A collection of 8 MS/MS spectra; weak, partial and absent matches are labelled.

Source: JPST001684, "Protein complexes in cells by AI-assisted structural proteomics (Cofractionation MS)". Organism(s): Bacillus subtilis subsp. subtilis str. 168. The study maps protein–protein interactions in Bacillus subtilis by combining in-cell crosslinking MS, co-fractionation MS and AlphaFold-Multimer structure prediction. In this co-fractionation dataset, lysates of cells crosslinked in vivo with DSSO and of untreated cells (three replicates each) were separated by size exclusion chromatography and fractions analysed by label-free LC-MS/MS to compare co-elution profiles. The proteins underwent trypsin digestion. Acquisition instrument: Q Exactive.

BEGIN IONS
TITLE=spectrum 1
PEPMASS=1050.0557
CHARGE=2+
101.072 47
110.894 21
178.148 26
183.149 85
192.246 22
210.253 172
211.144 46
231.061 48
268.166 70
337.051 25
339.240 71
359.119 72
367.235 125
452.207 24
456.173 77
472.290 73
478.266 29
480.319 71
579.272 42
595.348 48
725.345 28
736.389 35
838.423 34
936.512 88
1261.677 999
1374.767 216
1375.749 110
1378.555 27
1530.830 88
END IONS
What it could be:
1. DDQPIGVIPIDSIYTPVSR(me) - probable
Chemical formula: C94H151N23O31
Theoretical neutral mass: 2098.0946 Da
Mass error: +1.1 ppm
Matched intensity: 78%
Observed mass: 2098.097 Da
Peak labels:
Imm-Q 101.072
int PI-CO 183.149
int PI 211.144
b2 231.061
int PIG 268.166
b3 359.119
int PIGV 367.235
b4 456.173
y4 472.290
int PIGVI 480.319
b7 725.345
y6 736.389
b8 838.423
y8 936.512
y11 1261.677
y12 1374.767
y14 1530.830

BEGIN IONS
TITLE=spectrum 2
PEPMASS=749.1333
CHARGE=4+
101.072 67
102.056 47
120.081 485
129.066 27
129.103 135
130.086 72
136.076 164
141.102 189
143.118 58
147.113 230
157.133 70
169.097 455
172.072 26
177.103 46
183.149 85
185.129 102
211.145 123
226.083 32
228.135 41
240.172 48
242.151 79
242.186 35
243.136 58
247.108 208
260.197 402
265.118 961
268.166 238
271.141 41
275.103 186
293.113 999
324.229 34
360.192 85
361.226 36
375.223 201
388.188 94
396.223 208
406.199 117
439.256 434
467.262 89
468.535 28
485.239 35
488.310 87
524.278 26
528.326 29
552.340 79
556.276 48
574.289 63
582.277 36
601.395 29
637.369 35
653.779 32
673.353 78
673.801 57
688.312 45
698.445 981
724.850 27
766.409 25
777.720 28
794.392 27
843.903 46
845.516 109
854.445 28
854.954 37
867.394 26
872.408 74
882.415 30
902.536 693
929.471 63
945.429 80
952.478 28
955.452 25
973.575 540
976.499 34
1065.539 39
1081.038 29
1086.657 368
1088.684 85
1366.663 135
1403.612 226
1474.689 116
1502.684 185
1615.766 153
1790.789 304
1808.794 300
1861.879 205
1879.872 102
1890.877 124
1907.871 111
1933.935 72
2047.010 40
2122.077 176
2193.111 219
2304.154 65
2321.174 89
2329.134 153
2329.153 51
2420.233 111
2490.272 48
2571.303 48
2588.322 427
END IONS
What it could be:
1. EYIPAVQAGLEDALENGVLAGFPLIDIK and a calcium ion in place of two protons (+37.947 Da), position not fixed by the fragments - probable
Observed mass: 2992.504 Da
Peak labels:
Imm-Q 101.072
a1 102.056
Imm-F 120.081
int AG 129.066
y1-H2O 129.103
y1-NH3 130.086
Imm-Y 136.076
int PA-CO 141.102
y1 147.113
int AL-CO 157.133
int PA 169.097
int NG 172.072
int IP-CO 183.149
int AL 185.129
int IP 211.145
int VQ 228.135
int AGL 242.151
y2-H2O 242.186
int LE 243.136
y2 260.197
a2 265.118
int PAV 268.166
int NGV 271.141
b2-H2O 275.103
b2 293.113
int PLI 324.229
y3 375.223
b3-H2O 388.188
int PAVQ 396.223
b3 406.199
int PLID 439.256
int PAVQA 467.262
b4-H2O 485.239
y4 488.310
int PLIDI 552.340
b5-H2O 556.276
b5 574.289
y5 601.395
b6 673.353
y6 698.445
y7 845.516
y16++ 854.445
y16++ M+1 854.954
y8 902.536
b9 929.471
y9 973.575
y18++ 976.499
y10 1086.657
b17-H2O 1790.789
b17 1808.794
a18 1879.872
b18 1907.871
y18-H2O 1933.935
y20 2122.077
y21 2193.111
y22-NH3 2304.154
y22 2321.174
y23 2420.233
y25-NH3 2571.303
y25 2588.322

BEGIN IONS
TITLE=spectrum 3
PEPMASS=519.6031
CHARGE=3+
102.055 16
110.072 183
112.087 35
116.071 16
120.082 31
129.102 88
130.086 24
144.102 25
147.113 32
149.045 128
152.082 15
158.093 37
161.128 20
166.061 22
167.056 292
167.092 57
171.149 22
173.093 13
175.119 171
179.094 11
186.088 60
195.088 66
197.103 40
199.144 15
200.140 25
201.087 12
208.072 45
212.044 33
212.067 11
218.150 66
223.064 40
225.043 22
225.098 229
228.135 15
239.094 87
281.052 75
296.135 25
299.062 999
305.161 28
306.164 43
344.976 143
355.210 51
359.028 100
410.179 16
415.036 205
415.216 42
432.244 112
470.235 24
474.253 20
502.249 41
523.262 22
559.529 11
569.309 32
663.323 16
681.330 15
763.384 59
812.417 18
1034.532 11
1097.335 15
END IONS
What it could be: unidentified
Observed mass: 1555.787 Da

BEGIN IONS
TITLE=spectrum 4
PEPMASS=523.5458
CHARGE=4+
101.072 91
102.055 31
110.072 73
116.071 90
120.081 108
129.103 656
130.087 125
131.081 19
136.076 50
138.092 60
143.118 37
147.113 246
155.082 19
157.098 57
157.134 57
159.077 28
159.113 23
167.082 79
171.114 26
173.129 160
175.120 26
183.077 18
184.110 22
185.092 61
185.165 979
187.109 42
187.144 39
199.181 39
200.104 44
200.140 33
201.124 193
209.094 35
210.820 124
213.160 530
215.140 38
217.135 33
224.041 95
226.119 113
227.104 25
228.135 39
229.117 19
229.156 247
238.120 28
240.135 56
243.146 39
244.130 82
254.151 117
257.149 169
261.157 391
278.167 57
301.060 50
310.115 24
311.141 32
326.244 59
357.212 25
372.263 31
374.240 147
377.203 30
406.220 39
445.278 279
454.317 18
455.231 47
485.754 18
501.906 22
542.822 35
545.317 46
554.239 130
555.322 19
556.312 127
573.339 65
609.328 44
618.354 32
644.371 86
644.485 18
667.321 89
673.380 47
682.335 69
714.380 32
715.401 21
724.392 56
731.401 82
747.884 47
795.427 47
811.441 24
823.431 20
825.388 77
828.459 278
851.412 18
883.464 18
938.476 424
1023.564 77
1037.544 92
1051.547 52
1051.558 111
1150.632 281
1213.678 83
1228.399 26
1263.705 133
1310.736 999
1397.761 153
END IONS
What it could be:
1. LVIE(me)KPFGHDLPSAQALNK - favoured
2. LVIEKPFGHD(me)LPSAQALNK - outside chance
3. LVIEK(me)PFGHDLPSAQALNK - outside chance
The doubt is over which residue is modified.
Observed mass: 2090.154 Da
Peak labels, assuming the first:
Imm-Q 101.072
Imm-H 110.072
Imm-F 120.081
y1-H2O 129.103
y1-NH3 130.087
y2++ 131.081
y1 147.113
int PS-CO 157.098
int SA 159.077
int PS-H2O 167.082
int PS 185.092
a2 185.165
int AQ 200.104
int LN-CO 200.140
int DL-CO 201.124
b2 213.160
int LN 228.135
int DL 229.117
int IE(me)-CO 229.156
y2-H2O 243.146
y2-NH3 244.130
int IE(me) 257.149
y2 261.157
int GHD 310.115
b3 326.244
y3-NH3 357.212
y3 374.240
y8-NH3++ 406.220
y4 445.278
int PFGHD 554.239
y5-NH3 556.312
y5 573.339
y6 644.371
int PFGHDL 667.321
y7-NH3 714.380
b13-H2O++ 715.401
b13++ 724.392
y7 731.401
y14++ 747.884
y8-NH3 811.441
y8 828.459
y16++ 883.464
b10 1150.632
b11 1263.705

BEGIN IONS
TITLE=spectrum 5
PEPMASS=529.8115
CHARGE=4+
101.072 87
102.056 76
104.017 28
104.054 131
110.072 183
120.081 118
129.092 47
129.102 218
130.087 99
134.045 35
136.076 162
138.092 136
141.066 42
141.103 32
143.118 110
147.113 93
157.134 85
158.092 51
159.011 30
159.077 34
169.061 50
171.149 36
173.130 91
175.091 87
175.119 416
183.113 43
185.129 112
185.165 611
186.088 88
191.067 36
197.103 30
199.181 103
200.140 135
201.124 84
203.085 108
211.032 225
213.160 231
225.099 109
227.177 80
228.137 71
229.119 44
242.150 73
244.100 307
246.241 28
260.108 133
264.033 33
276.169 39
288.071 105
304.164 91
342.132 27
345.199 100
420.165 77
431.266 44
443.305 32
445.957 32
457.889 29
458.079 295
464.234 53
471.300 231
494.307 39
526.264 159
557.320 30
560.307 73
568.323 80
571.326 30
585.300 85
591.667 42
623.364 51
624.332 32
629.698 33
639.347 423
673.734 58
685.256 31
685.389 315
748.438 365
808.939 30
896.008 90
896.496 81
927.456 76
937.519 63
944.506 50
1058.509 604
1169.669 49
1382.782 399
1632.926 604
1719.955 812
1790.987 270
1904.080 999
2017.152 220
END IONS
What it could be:
1. VLLASHLGRPKGEVVEE(me)LR - probable
Chemical formula: C94H162N28O27
Theoretical neutral mass: 2115.2164 Da
Mass error: +0.2 ppm
Matched intensity: 50%
Observed mass: 2115.217 Da
Peak labels:
Imm-E 102.056
Imm-H 110.072
int AS-H2O 141.066
int LA-CO 157.134
y1-NH3 158.092
int AS 159.077
y1 175.119
int LA 185.129
a2 185.165
int SH-CO 197.103
int LL-CO 199.181
int EV-CO 201.124
b2 213.160
int SH 225.099
int LL 227.177
int EV 229.119
y3 431.266
y4 560.307
y13++ 748.438
y16++ 896.008
y8 944.506
y10 1169.669
y12 1382.782
y14 1632.926
y15 1719.955
y16 1790.987
y17 1904.080
y18 2017.152

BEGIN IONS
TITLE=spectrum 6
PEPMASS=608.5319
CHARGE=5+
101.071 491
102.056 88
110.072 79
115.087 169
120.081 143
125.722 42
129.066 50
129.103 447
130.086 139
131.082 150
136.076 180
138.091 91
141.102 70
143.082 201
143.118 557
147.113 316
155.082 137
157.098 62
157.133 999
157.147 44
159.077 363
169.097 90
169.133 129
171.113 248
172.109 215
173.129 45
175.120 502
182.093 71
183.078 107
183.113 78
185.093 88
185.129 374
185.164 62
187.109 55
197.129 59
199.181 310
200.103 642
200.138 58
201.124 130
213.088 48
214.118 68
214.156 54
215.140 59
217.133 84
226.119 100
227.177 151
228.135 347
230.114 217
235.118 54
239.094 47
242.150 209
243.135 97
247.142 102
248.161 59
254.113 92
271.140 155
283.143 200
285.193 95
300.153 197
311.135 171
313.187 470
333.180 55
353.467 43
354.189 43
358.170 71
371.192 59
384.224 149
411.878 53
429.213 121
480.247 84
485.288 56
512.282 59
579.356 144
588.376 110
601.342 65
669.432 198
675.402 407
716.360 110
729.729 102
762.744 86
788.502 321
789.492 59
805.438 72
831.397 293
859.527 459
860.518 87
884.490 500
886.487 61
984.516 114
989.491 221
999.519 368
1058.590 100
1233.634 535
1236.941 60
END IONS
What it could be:
1. ALQAAGLEVTAIRDVTPVPHN[+0.9840]GC[+71.0371]RPPKR - favoured
Observed mass: 3037.623 Da
Peak labels:
Imm-Q 101.071
Imm-E 102.056
Imm-H 110.072
a2 157.133
y1 175.120
b2 185.129
int AAG 200.103
int AGL 242.150
int QAA 271.140
a3 285.193
b3 313.187
int AGLE 371.192
b4 384.224
y10+++ 411.878
b6 512.282
b16++ 805.438
y7 884.490
y8 999.519
y10 1233.634

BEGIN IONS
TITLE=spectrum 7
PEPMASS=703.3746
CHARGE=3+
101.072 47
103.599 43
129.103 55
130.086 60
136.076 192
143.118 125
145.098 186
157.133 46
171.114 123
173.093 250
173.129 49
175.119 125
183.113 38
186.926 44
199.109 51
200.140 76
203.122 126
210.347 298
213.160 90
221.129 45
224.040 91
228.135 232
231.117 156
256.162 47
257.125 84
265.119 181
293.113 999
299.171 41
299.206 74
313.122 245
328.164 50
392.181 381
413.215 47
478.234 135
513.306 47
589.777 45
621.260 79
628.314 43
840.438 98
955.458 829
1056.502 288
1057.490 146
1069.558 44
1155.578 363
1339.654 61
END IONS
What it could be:
1. TAINLNAAAIVTPTESGHTAR - probable
Chemical formula: C89H150N28O31
Theoretical neutral mass: 2107.1022 Da
Mass error: -0.1 ppm
Matched intensity: 36%
Observed mass: 2107.102 Da
Specificity: one end was not made by the enzyme
Peak labels:
a2 145.098
b2 173.093
y1 175.119
int NAA 257.125
int AIN 299.171
int NAAA 328.164
int NLNA 413.215
y9++ 478.234
b5 513.306
y6 628.314
y9 955.458
y10 1056.502
y11 1155.578

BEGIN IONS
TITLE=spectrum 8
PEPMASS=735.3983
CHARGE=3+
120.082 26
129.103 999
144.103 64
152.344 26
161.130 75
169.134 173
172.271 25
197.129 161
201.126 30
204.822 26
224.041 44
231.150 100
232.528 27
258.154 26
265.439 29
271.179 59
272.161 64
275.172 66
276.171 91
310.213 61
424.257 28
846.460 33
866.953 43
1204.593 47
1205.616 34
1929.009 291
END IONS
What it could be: not identified
Observed mass: 2203.173 Da